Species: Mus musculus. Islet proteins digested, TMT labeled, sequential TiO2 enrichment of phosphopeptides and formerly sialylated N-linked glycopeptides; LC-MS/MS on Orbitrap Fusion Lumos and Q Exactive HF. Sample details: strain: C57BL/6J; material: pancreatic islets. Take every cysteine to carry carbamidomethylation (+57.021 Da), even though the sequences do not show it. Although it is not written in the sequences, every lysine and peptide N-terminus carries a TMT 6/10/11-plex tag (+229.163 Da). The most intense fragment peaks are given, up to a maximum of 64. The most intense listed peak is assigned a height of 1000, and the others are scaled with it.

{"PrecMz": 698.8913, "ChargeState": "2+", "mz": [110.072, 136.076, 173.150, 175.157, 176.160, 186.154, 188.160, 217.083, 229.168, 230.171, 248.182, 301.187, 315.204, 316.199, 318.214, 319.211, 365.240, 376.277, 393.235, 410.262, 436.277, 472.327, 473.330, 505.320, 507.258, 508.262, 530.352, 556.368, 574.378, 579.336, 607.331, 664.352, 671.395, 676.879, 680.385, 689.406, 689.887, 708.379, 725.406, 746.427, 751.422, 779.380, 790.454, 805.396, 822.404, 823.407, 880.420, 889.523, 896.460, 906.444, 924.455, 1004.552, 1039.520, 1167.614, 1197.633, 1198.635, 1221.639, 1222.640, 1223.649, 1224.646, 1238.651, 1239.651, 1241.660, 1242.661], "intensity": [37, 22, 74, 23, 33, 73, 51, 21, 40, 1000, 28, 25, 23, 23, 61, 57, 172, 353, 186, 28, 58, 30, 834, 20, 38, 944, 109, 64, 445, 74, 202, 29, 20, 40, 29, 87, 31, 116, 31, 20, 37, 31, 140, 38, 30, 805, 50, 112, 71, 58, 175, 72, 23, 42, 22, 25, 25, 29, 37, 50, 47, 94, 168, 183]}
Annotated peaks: 136.08 (immonium Y), 217.08 (internal TD), 230.17 (cleaved tag), 365.24 (a1), 376.28 (y1), 393.24 (b1), 473.33 (y2), 508.26 (b2), 556.37 (y3-H2O), 574.38 (y3), 579.34 (a3), 607.33 (b3), 671.40 (y4-H2O), 680.39 (a4), 689.41 (y4), 689.89 (parent-H2O 2+), 708.38 (b4), 790.45 (y5), 805.40 (b5-H2O), 823.41 (b5), 889.52 (y6), 896.46 (a6), 906.44 (b6-H2O), 924.46 (b6), 1004.55 (y7)
Call: YN(deam)VTDTPK (99%)
Elemental formula: C57[13C]8H103N11[15N]2O20 | Theoretical neutral mass: 1395.7651 Da | Mass error: +2.1 ppm | From protein: Ferric-chelate reductase 1 (FRRS1, Q8K385) | Location: 352-359 | Precursor neutral mass: 1395.768 Da | Order taken from the database: none